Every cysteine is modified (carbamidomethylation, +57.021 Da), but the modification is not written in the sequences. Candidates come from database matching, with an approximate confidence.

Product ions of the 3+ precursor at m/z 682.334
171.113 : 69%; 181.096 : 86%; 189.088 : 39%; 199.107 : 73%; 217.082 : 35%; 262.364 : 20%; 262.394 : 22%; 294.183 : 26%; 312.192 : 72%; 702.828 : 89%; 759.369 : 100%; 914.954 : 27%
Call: SEPTIIGASSAAVDDDGRQR
Confidence in the match: possible
Measured neutral mass: 2043.980 Da
Peak annotations: [(171.113, "int. IG"), (181.096, "int. PT-H2O"), (189.088, "a_2+"), (199.107, "int. PT"), (217.082, "b_2+"), (294.183, "int. PTI-H2O"), (312.192, "int. PTI"), (702.828, "y_14++"), (759.369, "y_15++"), (914.954, "y_18++")]

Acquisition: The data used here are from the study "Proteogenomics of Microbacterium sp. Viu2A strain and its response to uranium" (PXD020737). Sample source (organism): Microbacterium sp. Conditions of this sample: strain: Viu2A. Digestion: trypsin. Run on Q Exactive HF.